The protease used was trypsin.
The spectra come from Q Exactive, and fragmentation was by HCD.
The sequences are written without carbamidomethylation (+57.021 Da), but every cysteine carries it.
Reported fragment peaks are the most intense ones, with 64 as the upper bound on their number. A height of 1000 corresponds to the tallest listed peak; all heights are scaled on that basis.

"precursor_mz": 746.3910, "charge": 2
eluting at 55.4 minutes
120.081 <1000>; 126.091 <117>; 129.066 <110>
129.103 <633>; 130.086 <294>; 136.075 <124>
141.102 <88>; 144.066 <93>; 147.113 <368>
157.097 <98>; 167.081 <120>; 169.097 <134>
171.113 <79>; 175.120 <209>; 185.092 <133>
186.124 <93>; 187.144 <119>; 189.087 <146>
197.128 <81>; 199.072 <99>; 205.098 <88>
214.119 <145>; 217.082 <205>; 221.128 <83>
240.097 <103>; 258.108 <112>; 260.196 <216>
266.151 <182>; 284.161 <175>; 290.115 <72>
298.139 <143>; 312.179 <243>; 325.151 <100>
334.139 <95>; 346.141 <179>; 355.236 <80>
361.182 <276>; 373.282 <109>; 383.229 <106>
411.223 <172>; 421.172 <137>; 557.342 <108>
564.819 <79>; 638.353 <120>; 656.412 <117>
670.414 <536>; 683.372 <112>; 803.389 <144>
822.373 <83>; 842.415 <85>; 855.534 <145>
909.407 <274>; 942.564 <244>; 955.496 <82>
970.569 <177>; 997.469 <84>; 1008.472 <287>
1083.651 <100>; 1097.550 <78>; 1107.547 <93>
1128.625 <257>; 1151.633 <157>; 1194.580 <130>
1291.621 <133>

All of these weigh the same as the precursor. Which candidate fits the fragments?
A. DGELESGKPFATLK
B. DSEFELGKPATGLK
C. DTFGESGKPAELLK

C, i.e. DTFGESGKPAELLK.

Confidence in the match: 0.99
Fragment assignments:
120.081  imm(F)
129.103  y1-H2O
130.086  y1-NH3
147.113  y1
189.087  a2
199.072  b2-H2O
217.082  b2
260.196  y2
298.139  internal PAE
334.139  internal FGE
346.141  b3-H2O
373.282  y3
411.223  internal PAEL
421.172  b4
564.819  y11²⁺
638.353  y12²⁺
670.414  y6
822.373  b8
855.534  y8
942.564  y9
1128.625  y11